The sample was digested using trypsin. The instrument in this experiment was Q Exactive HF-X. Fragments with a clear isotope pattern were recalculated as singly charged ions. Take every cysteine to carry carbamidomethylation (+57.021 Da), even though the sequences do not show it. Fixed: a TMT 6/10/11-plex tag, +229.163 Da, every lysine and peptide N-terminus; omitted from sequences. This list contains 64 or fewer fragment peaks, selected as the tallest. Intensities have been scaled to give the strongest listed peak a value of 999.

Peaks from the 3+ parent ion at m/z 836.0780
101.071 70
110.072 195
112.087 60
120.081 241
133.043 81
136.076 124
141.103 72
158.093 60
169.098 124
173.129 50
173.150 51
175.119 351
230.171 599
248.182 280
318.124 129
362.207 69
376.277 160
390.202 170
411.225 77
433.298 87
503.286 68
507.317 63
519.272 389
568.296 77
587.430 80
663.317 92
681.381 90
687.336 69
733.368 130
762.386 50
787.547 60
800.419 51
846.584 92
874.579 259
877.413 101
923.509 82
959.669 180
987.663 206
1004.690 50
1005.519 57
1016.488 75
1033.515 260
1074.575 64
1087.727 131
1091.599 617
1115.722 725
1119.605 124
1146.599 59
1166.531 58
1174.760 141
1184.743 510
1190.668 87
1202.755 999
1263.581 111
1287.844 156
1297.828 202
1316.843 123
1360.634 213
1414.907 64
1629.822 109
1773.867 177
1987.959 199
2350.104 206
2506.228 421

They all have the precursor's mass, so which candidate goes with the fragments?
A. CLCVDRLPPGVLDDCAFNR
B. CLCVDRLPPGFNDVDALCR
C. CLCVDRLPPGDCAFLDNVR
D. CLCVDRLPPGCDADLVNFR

B
b and y ions matched: 12 for A, 16 for B, 12 for C and 12 for D.

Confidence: very high
Annotated peaks:
112.087 → imm(R-17)
120.081 → imm(F)
133.043 → imm(C(cam))
158.093 → y1-17
175.119 → y1
230.171 → whole tag
318.124 → y2-17
362.207 → a1
390.202 → b1
503.286 → b2
519.272 → y4
663.317 → b3
733.368 → y6
762.386 → b4
877.413 → b5
1005.519 → a6
1016.488 → b6-17
1033.515 → b6
1146.599 → b7
1166.531 → y10
1263.581 → y11
1360.634 → y12
1629.822 → y14
1773.867 → b13
1987.959 → b15
2506.228 → precursor